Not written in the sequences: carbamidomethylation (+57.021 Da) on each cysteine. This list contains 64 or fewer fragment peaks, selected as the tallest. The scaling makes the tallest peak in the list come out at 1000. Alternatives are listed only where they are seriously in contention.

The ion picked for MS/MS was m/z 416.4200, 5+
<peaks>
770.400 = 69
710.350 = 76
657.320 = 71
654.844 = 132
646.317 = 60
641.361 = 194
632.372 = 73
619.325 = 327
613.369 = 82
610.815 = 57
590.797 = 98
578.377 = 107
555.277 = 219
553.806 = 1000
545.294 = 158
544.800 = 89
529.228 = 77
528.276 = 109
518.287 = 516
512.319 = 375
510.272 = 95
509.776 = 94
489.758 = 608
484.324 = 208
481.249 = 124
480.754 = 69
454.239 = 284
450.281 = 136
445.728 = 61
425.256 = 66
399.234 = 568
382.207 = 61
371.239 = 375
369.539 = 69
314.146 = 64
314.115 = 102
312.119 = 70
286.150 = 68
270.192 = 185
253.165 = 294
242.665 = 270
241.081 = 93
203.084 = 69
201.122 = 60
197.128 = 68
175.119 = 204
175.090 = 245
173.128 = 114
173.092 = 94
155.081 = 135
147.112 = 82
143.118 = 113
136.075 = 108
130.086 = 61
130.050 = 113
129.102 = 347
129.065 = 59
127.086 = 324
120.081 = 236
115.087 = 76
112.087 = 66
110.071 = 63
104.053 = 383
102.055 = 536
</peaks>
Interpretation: IRELEEAMAGERDKFRK (prob. 0.90)
Chemical formula: C88H148N28O28S
Mass error: -4.9 ppm
Share of listed intensity explained: 68%
Protein match: Lamin-B2 (LMNB2, Q03252)
Position in protein: 335-351
Organism: Homo sapiens
Order not fixed by the main ion series: I1-R2, G10-E11, R12-D13, F15-R16
Matched peaks:
553.806,y9^2
399.234,b3
102.055,immonium E
518.287,y8^2
104.053,immonium M
371.239,a3
512.319,b4
129.102,y1-H2O
619.325,y10^2
127.086,b2-NH3^2
253.165,b2-NH3
175.090,internal-AM-CO
120.081,immonium F
484.324,a4
641.361,b5
270.192,b2
545.294,y9-NH3^2
450.281,y3
654.844,y11^2
528.276,internal-RELE
578.377,y4
509.776,y8-NH3^2
544.800,y9-H2O^2
613.369,a5
147.112,y1
203.084,internal-AM
369.539,y9^3
770.400,b6
286.150,internal-RE
425.256,y6^2
112.087,immonium R-NH3
130.086,y1-NH3
382.207,b3-NH3
129.065,internal-AG
610.815,y10-NH3^2

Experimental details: The specimen is from Homo sapiens. Recorded for this sample: material: peripheral blood mononuclear cells; treatment: inflammatory stimulation plus dexamethasone; extract: nuclear proteins; method: Q Exactive LC-MS/MS. Digestion was done with trypsin. How were the ions fragmented? By HCD.